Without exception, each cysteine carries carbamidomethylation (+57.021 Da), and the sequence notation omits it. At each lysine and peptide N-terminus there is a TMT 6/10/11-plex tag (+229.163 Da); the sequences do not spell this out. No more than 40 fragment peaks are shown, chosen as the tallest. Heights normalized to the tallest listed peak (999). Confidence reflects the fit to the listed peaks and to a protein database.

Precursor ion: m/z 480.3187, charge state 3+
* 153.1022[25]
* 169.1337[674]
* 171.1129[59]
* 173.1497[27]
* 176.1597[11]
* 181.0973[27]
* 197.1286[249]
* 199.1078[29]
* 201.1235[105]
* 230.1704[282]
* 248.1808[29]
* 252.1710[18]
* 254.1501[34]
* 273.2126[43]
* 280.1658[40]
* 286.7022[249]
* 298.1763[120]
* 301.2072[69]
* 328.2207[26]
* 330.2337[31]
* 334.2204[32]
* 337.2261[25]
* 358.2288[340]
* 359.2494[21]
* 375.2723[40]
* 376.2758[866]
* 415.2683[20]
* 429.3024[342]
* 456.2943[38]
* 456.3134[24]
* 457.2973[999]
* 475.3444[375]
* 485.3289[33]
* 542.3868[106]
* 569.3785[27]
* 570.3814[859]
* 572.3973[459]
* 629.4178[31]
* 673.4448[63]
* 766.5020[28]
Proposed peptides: {"AGVIPVTPVK": "99%"}
Chemical formula: C62[13C]8H121N13[15N]2O16 | Calculated mass: 1437.9325 Da | Share of listed intensity explained: 94% | Bonds covered: 8 of 9 | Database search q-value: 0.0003 | Residues the ladder does not order: P5-V6
Assigned peaks:
m/z 169.1337: int(PV-CO)
m/z 171.1129: int(TP-CO)
m/z 181.0973: int(TP-H2O)
m/z 197.1286: int(PV)
m/z 199.1078: int(TP)
m/z 201.1235: int(VT)
m/z 230.1704: whole tag
m/z 273.2126: a1+
m/z 280.1658: int(PVT-H2O)
m/z 286.7022: y3++
m/z 298.1763: int(PVT)
m/z 301.2072: b1+
m/z 328.2207: y4-H2O++
m/z 330.2337: a2+
m/z 337.2261: y4++
m/z 358.2288: b2+
m/z 359.2494: y1-NH3+
m/z 376.2758: y1+
m/z 429.3024: a3+
m/z 457.2973: b3+
m/z 475.3444: y2+
m/z 542.3868: a4+
m/z 570.3814: b4+
m/z 572.3973: y3+
m/z 673.4448: y4+
m/z 766.5020: b6+

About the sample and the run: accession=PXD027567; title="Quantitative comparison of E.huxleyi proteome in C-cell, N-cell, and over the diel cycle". The sample was taken from Emiliania huxleyi. Peptides were generated by digestion with trypsin. Acquisition details: instrument Q Exactive HF, fragmentation HCD.